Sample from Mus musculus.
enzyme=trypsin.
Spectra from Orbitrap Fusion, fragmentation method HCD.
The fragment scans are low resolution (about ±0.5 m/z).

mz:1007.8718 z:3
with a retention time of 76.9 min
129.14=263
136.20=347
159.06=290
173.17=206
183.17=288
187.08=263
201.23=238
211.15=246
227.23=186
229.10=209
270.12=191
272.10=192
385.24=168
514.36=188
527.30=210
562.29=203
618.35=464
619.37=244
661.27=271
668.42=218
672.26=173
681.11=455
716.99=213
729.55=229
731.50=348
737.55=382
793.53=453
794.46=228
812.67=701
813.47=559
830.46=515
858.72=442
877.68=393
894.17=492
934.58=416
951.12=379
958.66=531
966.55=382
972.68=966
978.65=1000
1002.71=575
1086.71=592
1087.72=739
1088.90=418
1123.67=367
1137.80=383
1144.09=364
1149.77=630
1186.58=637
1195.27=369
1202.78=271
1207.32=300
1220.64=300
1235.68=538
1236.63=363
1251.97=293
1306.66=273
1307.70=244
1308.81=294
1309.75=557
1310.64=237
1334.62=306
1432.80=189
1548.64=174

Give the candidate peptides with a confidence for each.
QKHPEKEIEQLIELANYQVLSQQQK
Certainty: 99%

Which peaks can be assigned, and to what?
y1-18 or b2^2 129.14, Y immonium 136.20, a2 229.10, y3-18 385.24, y4-17 514.36, y5 618.35, y5 M+1 619.37, b11^2 681.11, y6 731.50, b12^2 737.55, y7 830.46, b14^2 858.72, b15^2 894.17, b16^2 951.12, y8 958.66, b18-18^2 1087.72, y19^2 1137.80, b20^2 1202.78, y10 1235.68, y10 M+1 1236.63, y11 1306.66, y11 M+1 1307.70